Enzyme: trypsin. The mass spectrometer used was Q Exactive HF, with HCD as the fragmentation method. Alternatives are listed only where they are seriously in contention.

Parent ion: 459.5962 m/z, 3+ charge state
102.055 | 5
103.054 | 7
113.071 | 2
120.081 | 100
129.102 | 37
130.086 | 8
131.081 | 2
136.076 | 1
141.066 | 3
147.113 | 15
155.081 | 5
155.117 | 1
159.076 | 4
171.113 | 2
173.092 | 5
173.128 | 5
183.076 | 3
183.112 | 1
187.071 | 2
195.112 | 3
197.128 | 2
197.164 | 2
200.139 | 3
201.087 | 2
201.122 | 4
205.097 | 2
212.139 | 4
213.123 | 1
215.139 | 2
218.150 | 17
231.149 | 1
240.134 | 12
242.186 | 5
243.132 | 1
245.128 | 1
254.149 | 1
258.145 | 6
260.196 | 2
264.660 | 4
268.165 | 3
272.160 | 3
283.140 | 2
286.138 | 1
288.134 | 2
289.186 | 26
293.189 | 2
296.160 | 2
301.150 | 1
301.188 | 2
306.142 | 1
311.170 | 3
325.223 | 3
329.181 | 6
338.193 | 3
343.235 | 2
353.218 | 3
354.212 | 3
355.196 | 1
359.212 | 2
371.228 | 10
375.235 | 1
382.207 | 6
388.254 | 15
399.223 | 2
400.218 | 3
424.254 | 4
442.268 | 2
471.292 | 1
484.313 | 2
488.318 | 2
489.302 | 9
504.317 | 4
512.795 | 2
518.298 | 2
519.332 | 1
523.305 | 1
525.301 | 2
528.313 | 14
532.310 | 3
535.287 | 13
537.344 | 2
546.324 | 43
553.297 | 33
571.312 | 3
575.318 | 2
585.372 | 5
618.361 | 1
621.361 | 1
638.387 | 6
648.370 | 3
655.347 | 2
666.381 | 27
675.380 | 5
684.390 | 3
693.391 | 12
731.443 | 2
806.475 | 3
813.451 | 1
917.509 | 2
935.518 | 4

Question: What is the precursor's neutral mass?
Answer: 1375.767 Da, calculated as (m/z − 1.00728) × 3.

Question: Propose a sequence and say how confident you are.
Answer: EAIKELFGTVAAK (99%)

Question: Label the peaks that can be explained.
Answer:
imm F 120.081
y6 546.324
y1-H2O 129.102
b5-H2O 553.297
b6-H2O 666.381
y3 289.186
y2 218.150
y1 147.113
y4 388.254
y6-H2O 528.313
y7 693.391
KE-H2O internal 240.134
y4-NH3 371.228
y5 489.302
y1-NH3 130.086
KE internal 258.145
GTVA internal 329.181
y7-H2O 675.380
a2 173.092
a1 102.055
IK internal 242.186
b4-H2O 424.254
y2-NH3 201.122
GT internal 159.076
y6-H2O^2 264.660
y9 935.518
y10^2 532.310
y2-H2O 200.139
b5 571.312
b6 684.390
GT-H2O internal 141.066
y7-H2O^2 338.193
b2-H2O 183.076
y3-NH3 272.160
y8 806.475
b3-H2O 296.160
VA internal 171.113
b2 201.087
KELF internal 518.298
IKEL internal 484.313
GT-CO internal 131.081
FGT-H2O internal 288.134
FG internal 205.097
y9-H2O 917.509
b4 442.268
EL-CO internal 215.139
b4-NH3^2 213.123
y10-H2O^2 523.305
y5-H2O 471.292
b7-H2O 813.451
EL internal 243.132
FGT internal 306.142

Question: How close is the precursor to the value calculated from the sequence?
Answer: Theoretical m/z = 459.5976, thus error = -3.2 ppm.

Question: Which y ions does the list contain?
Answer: y1, y2, y3, y4, y5, y6, y7, y8, y9 and y10.